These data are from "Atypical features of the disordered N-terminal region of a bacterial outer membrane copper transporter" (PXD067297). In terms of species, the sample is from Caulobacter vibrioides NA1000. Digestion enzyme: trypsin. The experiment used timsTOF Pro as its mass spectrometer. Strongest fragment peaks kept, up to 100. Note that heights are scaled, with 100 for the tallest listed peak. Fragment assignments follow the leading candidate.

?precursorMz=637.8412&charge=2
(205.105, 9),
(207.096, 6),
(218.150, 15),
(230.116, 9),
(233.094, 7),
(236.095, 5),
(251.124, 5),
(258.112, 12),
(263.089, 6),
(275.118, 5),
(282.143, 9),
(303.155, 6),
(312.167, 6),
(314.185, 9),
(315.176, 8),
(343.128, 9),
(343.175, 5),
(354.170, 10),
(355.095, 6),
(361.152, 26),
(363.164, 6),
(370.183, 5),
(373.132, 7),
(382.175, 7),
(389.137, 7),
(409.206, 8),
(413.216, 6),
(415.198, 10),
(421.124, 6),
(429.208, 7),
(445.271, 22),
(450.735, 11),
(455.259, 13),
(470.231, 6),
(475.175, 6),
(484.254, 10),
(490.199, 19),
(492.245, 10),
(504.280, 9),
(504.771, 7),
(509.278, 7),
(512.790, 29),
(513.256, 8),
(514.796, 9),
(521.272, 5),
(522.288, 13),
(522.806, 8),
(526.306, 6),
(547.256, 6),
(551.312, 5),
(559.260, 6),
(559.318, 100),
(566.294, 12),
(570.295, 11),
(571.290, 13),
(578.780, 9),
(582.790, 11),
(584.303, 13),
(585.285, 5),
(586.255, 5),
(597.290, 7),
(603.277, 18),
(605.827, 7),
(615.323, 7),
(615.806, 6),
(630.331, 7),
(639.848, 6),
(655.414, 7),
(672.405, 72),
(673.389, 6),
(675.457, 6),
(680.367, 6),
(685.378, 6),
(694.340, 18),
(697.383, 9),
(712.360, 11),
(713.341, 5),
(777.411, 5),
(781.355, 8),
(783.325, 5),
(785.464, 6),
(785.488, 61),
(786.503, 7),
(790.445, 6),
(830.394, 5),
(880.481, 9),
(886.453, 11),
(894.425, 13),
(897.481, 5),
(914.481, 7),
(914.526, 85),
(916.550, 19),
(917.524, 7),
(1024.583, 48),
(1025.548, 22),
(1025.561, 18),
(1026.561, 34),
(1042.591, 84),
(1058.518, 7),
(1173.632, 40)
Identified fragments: y2 at 218.150, b2 at 233.094, b3 at 361.152, y4 at 445.271, int. LINN at 455.259, b4 at 490.199, y9-H2O²⁺ at 512.790, y5 at 559.318, b5-NH3 at 586.255, b5 at 603.277, y6 at 672.405, y7 at 785.488, b7 at 830.394, y8 at 914.526, y9-H2O at 1024.583, y9-NH3 at 1025.561, y9 at 1042.591, y10 at 1173.632
Match: TMQELINNIAK
Confidence: secure, 99%
Competing matches: n/a
Molecular formula: C54H95N15O18S
Calculated monoisotopic mass: 1273.6700 Da
Error: -1.7 ppm
Share of listed intensity explained: 50%
Cleavages seen: 8 of 10
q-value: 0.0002
From protein: ATP synthase subunit beta (atpD, Q9A2V9)
Location: 221-231
Precursor neutral mass: 1273.668 Da
Order taken from the database: N8-I9, A10-K11